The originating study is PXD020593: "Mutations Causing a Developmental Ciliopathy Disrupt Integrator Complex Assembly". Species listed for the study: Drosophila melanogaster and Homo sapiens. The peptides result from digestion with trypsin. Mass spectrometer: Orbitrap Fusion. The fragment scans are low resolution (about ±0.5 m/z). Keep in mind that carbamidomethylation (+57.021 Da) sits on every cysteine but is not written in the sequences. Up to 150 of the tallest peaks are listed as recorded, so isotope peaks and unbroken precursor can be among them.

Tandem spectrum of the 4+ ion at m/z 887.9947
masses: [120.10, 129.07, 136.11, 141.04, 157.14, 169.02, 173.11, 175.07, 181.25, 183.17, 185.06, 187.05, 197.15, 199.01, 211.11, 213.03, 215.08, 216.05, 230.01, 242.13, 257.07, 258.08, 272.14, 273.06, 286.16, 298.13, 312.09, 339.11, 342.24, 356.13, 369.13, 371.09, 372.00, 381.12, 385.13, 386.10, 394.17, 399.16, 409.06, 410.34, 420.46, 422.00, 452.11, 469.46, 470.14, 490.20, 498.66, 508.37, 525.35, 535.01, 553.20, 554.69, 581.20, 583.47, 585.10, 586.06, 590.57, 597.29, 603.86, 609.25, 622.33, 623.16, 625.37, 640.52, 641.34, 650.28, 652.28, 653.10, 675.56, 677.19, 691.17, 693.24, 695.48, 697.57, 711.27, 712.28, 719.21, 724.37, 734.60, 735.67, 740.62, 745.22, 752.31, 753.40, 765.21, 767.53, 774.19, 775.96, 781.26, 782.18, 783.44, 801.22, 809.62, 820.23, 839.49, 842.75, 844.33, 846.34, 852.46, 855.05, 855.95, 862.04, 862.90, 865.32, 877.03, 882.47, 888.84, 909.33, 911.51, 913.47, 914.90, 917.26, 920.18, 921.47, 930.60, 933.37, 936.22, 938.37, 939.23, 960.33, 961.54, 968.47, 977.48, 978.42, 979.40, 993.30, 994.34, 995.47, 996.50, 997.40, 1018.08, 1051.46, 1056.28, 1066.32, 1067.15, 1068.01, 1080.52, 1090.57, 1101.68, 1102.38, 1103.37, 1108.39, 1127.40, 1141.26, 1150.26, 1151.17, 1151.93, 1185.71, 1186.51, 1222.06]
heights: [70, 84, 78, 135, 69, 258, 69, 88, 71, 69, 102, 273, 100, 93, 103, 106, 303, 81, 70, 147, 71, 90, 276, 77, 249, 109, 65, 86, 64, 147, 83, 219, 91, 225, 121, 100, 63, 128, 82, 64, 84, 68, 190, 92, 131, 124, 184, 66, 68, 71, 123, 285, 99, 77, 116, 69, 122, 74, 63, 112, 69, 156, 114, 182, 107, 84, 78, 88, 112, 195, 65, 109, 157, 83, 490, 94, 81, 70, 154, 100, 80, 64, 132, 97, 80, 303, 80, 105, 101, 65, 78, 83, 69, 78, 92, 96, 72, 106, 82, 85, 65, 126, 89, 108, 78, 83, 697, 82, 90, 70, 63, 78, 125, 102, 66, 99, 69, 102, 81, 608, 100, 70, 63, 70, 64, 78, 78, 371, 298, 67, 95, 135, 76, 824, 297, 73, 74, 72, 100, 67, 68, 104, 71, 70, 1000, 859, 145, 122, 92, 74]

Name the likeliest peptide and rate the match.
TLALALQQVGLAAPAPDPVTAAIISDWLETHIPR
How sure: very strong

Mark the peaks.
175.07: y1+
187.05: a2+
215.08: b2+
258.08: a3+
272.14: y2+
286.16: b3+
385.13: y3+
399.16: b4+
470.14: b5+
623.16: y5+
711.27: b7+ or y19+++
752.31: y6+
767.53: y21+++
839.49: b8+
865.32: y7+
921.47: b9-NH3+
938.37: b9+
960.33: y17++
977.48: b10-H2O+
995.47: b10+
996.50: b10+ isotope
1051.46: y8+
1066.32: y19++
1090.57: b11-H2O+
1101.68: y20++
1150.26: y21++
1185.71: y22++

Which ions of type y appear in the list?
y1, y2, y3, y5, y6, y7, y8, y17, y19, y20, y21 and y22.